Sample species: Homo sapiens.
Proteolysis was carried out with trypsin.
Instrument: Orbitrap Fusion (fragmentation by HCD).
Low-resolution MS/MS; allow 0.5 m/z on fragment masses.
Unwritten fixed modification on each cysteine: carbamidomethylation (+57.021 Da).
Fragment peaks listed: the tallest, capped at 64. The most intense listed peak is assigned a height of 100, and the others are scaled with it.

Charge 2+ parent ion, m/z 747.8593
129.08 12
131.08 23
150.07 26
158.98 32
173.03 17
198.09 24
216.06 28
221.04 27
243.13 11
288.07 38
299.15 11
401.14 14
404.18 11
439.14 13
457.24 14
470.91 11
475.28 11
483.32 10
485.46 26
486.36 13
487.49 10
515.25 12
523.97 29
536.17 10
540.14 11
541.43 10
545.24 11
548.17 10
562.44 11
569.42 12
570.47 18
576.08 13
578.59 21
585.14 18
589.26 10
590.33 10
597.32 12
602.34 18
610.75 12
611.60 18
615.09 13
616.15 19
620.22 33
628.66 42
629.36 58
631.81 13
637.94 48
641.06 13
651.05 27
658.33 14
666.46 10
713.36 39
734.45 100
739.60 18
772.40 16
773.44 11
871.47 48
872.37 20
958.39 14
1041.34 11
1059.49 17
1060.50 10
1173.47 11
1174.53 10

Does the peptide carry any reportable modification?
No.

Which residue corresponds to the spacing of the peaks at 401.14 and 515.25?
That is a gap of 114.11, so it matches asparagine (N) (residue mass 114.04).

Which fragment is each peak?
131.08	a2
150.07	y1
158.98	b2
221.04	y2
288.07	b3
401.14	b4
515.25	b5
637.94	b12++
772.40	b7
871.47	b8
872.37	b8 13C
958.39	b9
1059.49	b10
1060.50	b10 13C
1173.47	b11
1174.53	b11 13C

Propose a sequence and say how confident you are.
  SAELNKEVSTNTAM - almost certain